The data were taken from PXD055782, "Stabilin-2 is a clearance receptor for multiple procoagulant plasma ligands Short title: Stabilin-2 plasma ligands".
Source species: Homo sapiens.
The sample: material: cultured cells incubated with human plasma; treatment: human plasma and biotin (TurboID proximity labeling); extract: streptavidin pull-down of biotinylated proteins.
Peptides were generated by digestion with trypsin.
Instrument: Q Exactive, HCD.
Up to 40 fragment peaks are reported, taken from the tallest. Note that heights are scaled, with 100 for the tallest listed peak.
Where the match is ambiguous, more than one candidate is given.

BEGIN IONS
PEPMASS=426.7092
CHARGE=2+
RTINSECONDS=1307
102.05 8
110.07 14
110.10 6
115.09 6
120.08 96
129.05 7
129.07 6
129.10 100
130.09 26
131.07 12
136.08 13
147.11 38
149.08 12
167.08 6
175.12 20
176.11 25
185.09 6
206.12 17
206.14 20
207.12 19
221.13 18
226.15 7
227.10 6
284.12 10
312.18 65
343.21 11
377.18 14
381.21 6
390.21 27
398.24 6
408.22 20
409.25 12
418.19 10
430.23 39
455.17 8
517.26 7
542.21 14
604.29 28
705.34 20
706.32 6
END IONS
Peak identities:
147.11: y1+ +K
430.23: y4+ +PGE
517.26: y5+ +S
604.29: y6+ +S
705.34: y7+ +T
129.10: y1-H2O+
130.09: y1-NH3+
221.13: a2+
418.19: precursor-NH3++
284.12: int PGE
102.05: imm. E
120.08: imm. F
What it could be:
  FTSSPGEK: almost certain, 99%
Mods: none
Explained intensity: 50%
Bonds covered: 5 of 7
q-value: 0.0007
Source protein: Protein O-glucosyltransferase 2 (POGLUT2, Q6UW63)
Taxon: Homo sapiens
Precursor neutral mass: 851.404 Da